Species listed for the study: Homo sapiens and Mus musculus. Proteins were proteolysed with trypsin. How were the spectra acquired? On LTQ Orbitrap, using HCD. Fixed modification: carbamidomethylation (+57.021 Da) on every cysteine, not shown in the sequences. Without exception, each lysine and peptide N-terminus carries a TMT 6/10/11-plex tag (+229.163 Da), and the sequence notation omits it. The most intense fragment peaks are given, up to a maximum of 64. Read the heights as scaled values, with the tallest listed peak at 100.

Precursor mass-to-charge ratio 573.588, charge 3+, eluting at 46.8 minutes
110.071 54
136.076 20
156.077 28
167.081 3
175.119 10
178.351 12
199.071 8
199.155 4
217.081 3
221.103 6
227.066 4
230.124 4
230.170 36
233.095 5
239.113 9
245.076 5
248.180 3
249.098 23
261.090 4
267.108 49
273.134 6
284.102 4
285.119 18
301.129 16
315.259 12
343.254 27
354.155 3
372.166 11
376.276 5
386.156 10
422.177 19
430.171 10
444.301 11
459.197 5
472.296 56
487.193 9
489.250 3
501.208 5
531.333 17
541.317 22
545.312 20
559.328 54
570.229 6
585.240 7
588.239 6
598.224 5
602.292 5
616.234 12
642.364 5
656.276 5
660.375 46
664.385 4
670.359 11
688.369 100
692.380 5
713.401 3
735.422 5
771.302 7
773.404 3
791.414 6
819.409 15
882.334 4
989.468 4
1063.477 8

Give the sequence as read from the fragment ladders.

With a charge of 3+, the precursor at m/z 573.588 amounts to 1717.742 Da as a neutral molecule.

Stepping through the y ions from the C-terminus, beginning from water plus a proton (19.018):
y1 156.077: +137.059 = H
y2 285.119: +129.042 = E
y3 422.177: +137.058 = H
y4 585.240: +163.063 = Y
y5 656.276: +71.036 = A
y6 771.302: +115.026 = D
What is left from the last y ion to MH+: 947.45 = a stretch that the mass alone does not identify

We read the b series from the N-terminus, starting from a proton (1.007):
b1 343.254: +342.247 = L/I with the terminal +229.16
b2 472.296: +129.042 = E
b3 559.328: +87.032 = S
b4 688.369: +129.041 = E
b5 819.409: +131.040 = M
b7 1063.477: +244.068 = maybe D + E; order not shown

b 819.409 plus y 771.302 differs from the neutral mass plus two protons by 129.05 = E

The peptide in the match is LESEMEDAYHEH, at 1717.746 Da by calculation. The mass differences alone cannot distinguish L from I.

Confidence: high
Ion assignments: 110.071 H immonium, 136.076 Y immonium, 156.077 y(1), 199.071 int ES-H2O, 217.081 int ES, 227.066 int ED-H2O, 230.170 intact tag, 233.095 int EM-CO, 245.076 int ED, 261.090 int EM, 267.108 y(2)-H2O, 273.134 int YH-CO, 285.119 y(2), 301.129 int YH, 315.259 a(1), 343.254 b(1), 372.166 int AYH, 386.156 y(6) 2+, 422.177 y(3), 430.171 int YHE, 444.301 a(2), 472.296 b(2), 487.193 int DAYH, 501.208 int AYHE, 531.333 a(3), 541.317 b(3)-H2O, 559.328 b(3), 585.240 y(4), 656.276 y(5), 660.375 a(4), 670.359 b(4)-H2O, 688.369 b(4), 771.302 y(6), 791.414 a(5), 819.409 b(5), 882.334 y(7)-H2O, 1063.477 b(7)